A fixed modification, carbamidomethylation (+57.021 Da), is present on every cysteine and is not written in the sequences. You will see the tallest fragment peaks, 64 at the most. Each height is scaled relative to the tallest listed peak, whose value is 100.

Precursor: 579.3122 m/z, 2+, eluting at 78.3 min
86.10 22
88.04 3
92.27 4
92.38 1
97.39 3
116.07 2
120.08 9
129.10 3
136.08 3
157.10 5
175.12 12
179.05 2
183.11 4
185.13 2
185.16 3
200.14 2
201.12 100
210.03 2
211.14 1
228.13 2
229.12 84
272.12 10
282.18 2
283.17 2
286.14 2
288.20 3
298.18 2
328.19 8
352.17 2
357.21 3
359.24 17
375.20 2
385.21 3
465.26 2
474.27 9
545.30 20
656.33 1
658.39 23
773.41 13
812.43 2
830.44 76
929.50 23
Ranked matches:
1. DLVGDLADAIR (almost certain)
PTMs: none | Theoretical neutral mass: 1156.6088 Da | Precursor error: +0.9 ppm | Share of listed intensity explained: 90% | Bonds covered: 9 of 10 | Protein: alpha-L-fucosidase (PLOB_00048893, A0ABN8PVX0) | Residues: 146-156 | Species: Porites lobata | Precursor neutral mass: 1156.610 Da | Residues the ladder does not order: D1-L2
Explained peaks: {"L/I immonium": 86.10, "a1": 88.04, "int(VG-CO)": 129.10, "int(VG)": 157.10, "y1": 175.12, "int(LA)": 185.13, "a2": 201.12, "b2": 229.12, "int(VGD)": 272.12, "int(GDL)": 286.14, "y2": 288.20, "b3": 328.19, "a4": 357.21, "y3": 359.24, "b4": 385.21, "y9^2": 465.26, "y4": 474.27, "y5": 545.30, "y6": 658.39, "y7": 773.41, "y8-H2O": 812.43, "y8": 830.44, "y9": 929.50}

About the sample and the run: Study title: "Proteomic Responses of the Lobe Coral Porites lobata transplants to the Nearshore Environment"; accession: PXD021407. Sample source (organism): Porites lobata. Digested with trypsin. These are HCD spectra acquired on Q Exactive.